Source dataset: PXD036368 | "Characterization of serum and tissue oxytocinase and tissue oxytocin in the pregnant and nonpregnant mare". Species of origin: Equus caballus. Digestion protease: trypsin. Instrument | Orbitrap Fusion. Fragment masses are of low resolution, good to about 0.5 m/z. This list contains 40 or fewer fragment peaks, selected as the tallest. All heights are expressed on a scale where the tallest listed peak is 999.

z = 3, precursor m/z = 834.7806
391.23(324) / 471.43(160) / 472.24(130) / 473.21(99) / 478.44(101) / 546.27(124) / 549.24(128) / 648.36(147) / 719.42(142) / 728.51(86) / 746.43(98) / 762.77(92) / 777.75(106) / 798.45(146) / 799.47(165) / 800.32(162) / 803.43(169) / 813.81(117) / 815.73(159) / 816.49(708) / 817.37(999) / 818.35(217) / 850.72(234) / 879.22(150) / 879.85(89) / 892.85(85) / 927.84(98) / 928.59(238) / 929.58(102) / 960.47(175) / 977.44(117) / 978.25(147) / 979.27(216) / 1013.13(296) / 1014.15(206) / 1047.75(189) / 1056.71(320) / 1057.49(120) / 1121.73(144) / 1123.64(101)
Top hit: ATM(ox)ILTVGGTAYAIYQLAVASFPK (prob. 90%)
Elemental formula: C116H184N26O33S
Share of listed intensity explained: 42%
Protein match: Cytochrome c oxidase subunit 7A2, mitochondrial (COX7A2, A0A9L0RJM5)
Position in protein: 89-112
Organism: Equus caballus
Stretches of unproven order: A1-L5, G9-I14, Q16-L17, F22-K24
Fragment ions: y3+ = 391.23, y5+ = 549.24, y6+ = 648.36, y7+ = 719.42, y9+ = 960.47, y10+ = 1123.64, y16++ = 850.72, y17++ = 879.22, y18++ = 928.59, y19++ = 979.27, b5+ = 546.27, b7+ = 746.43, b8+ = 803.43, b19++ = 977.44, b20++ = 1013.13, b21++ = 1056.71, b21-H2O++ = 1047.75